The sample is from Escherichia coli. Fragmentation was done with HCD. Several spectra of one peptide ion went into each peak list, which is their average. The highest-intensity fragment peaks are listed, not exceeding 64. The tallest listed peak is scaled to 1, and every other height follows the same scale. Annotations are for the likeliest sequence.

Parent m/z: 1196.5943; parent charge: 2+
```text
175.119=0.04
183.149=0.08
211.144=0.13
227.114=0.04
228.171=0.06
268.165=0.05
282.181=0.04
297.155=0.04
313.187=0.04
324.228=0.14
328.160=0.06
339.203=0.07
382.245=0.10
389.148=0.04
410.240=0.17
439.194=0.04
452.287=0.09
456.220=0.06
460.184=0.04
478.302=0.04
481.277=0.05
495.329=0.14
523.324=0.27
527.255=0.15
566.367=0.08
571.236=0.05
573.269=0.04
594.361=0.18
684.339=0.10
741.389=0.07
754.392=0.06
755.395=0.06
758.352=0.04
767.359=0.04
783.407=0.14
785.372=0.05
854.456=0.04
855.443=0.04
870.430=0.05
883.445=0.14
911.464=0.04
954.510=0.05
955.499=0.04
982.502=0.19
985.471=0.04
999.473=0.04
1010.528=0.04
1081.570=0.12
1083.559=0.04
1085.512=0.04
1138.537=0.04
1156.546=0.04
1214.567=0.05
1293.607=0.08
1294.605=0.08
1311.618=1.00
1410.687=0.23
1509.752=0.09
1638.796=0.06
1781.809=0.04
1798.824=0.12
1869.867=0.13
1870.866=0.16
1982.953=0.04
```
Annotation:
ion	m/z
PL-28 internal	183.149
PL internal	211.144
y2	227.114
APL internal	282.181
b4	297.155
LAQ internal	313.187
PLL internal	324.228
y3	328.160
GAPL internal	339.203
a5	382.245
C[+57.0215]EV internal	389.148
b5	410.240
y4-17	439.194
y4	456.220
AC[+57.0215]EV internal	460.184
a6	495.329
b6	523.324
y5	527.255
a7	566.367
PSQEE internal	571.236
b7	594.361
PLLAC[+57.0215]E internal	684.339
y7	741.389
b8	754.392
y8	870.430
a10	954.510
a10 iso1	955.499
b10	982.502
y9	999.473
b11	1081.570
y11	1214.567
y12-18	1293.607
y12-18 iso1	1294.605
y12	1311.618
y13	1410.687
y14	1509.752
y15	1638.796
y16-17	1781.809
y16	1798.824
y17	1869.867
y17 iso1	1870.866
y18	1982.953
Call: AGAPLLAC[+57.0215]EVVPSQEETLAQTAH 0.99
Chemical formula: C102H166N28O36S | Calculated mass: 2391.1740 Da | Matched intensity: 80% | Source protein: NMN amidohydrolase-like protein YfaY (yfaY, P77808) | Protein positions: 288-310 | Species: Escherichia coli | Order taken from the database: A1-P4, S13-Q14, T17-L18, A22-H23